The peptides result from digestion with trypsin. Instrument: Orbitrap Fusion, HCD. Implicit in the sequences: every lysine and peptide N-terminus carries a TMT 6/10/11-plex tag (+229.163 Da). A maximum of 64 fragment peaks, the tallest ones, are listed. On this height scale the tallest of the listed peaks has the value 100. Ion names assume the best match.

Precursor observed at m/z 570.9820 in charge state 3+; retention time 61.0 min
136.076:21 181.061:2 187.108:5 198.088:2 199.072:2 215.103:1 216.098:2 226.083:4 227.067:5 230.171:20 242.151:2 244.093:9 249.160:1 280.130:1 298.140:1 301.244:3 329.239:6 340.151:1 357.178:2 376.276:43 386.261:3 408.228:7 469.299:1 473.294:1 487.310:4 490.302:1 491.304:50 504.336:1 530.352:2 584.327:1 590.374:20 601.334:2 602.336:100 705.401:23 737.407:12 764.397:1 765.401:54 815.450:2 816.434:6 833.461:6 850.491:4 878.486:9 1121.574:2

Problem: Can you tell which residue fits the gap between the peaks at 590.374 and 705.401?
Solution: Measured gap 115.027 versus residue mass 115.027: a match to aspartate (D).

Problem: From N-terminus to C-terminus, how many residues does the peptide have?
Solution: Residues: 11.

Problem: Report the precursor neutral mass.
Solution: 1709.924 Da, which is the difference m/z − 1.00728 multiplied by 3.

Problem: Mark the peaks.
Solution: 376.276: y1 +K, 491.304: y2 +D, 590.374: y3 +V, 705.401: y4 +D, 833.461: y5 +Q, 329.239: b1 +V, 386.261: b2 +G, 487.310: b3 +T, 602.336: b4 +D, 765.401: b5 +Y, 878.486: b6 +I, 1121.574: b8 +QD, 473.294: y2-H2O, 815.450: y5-H2O, 816.434: y5-NH3, 408.228: y5-H2O^2, 469.299: b3-H2O, 584.327: b4-H2O, 301.244: a1, 737.407: a5, 850.491: a6, 187.108: int. DV-CO, 215.103: int. DV, 216.098: int. QD-CO, 242.151: int. IQ, 244.093: int. QD, 357.178: int. IQD, 136.076: imm Y, 230.171: intact tag

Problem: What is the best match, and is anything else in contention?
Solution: VGTDYIQDVDK
Posterior probability: 0.99

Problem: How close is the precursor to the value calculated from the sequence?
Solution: theoretical_mz=570.9820; error=0.0 ppm.

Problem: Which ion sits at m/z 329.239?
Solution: m/z 329.239 corresponds to b1, i.e. the first residue (V), charge 1+.